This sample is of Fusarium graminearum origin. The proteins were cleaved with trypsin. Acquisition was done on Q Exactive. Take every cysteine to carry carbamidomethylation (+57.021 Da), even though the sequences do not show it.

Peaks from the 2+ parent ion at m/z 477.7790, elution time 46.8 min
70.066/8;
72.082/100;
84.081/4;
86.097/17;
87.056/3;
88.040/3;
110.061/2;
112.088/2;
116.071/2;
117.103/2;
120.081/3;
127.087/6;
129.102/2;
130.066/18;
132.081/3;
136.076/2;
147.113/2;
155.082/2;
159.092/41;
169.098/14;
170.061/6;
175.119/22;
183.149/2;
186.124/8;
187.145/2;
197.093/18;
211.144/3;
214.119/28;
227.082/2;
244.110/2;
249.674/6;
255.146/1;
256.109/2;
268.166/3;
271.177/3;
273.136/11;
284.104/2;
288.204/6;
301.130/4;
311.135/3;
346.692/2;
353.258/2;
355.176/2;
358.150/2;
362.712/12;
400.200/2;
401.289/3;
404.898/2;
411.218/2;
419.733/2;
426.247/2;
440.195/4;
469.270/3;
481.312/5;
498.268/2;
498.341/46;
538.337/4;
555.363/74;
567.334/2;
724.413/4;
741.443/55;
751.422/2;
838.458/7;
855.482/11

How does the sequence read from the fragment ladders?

Precursor neutral mass is 953.543 Da (m/z 477.7790, charge state 2+).

y series (read from the C-terminus; start 19.018, water plus a proton):
y1 175.119: +156.101 = R
y2 288.204: +113.085 = L/I
y3 401.289: +113.085 = L/I
y4 498.341: +97.052 = P
y5 555.363: +57.022 = G
y6 741.443: +186.080 = W
y7 855.482: +114.039 = N
Taking the last y ion from MH+ leaves 99.07 = V

The b-ion series, read from the N-terminus, with a start of 1.007 (one proton):
b2 214.119: +213.112 = possibly G + R, or N + V (order not shown)
b3 400.200: +186.081 = W

The spectrum matches VNWGPLIR, whose calculated mass is 953.545 Da. The steps do not tell L from I, so the letters chosen there are not shown by the ladders.

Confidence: secure, 99%
Peak labels: imm. P (70.066); imm. V (72.082); imm. L/I (86.097); imm. N (87.056); imm. R-NH3 (112.088); internal GP-CO (127.087); internal GP (155.082); imm. W (159.092); y1 (175.119); internal PL-CO (183.149); a2 (186.124); b2-NH3 (197.093); internal PL (211.144); b2 (214.119); internal WG (244.110); y4++ (249.674); internal GPL (268.166); y2-NH3 (271.177); internal NW-CO (273.136); y2 (288.204); internal NW (301.130); internal NWG (358.150); y6-NH3++ (362.712); b3 (400.200); y3 (401.289); y7-NH3++ (419.733); b4-NH3 (440.195); precursor-NH3++ (469.270); y4-NH3 (481.312); y4 (498.341); y5-NH3 (538.337); y5 (555.363); y6-NH3 (724.413); y6 (741.443); y7-NH3 (838.458); y7 (855.482)